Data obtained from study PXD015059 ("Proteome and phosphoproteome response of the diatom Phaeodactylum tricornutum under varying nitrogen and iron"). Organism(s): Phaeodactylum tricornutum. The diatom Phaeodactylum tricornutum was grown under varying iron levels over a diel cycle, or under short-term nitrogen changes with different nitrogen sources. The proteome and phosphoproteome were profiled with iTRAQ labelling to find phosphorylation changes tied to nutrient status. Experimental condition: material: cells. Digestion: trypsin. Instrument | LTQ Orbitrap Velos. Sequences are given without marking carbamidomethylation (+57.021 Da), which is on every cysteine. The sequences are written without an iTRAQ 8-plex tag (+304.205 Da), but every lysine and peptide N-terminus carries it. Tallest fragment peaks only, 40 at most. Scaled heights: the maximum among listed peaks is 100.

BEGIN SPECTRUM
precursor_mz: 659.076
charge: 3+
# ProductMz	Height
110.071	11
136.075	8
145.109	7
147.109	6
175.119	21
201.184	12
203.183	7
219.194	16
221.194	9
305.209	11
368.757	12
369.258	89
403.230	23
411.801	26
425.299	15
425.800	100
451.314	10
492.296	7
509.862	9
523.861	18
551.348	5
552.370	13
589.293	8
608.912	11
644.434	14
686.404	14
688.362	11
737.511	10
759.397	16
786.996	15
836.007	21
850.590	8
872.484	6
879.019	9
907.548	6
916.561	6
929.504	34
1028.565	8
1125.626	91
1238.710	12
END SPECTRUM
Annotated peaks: 175.12: y1, 403.23: y3, 589.29: y5, 688.36: y6, 759.40: y7, 872.48: y8, 929.50: y9, 1028.57: y10, 1125.63: y11, 1238.71: y12, 737.51: b1, 369.26: b1(2+), 850.59: b2, 425.80: b2(2+), 523.86: b4(2+), 552.37: b5(2+), 608.91: b6(2+), 644.43: b7(2+), 787.00: b10(2+), 305.21: intact tag
Peptide matches:
#1 KIPVGLAVADVER (confidence 0.99)
Chemical formula: C75[13C]14H155N23[15N]2O24 | Calculated mass: 1974.2087 Da | Intensity explained: 71% | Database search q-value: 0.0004 | Taxon: Phaeodactylum tricornutum | Observed mass: 1974.206 Da | Residues whose order the peaks leave open: A9-D10, V11-E12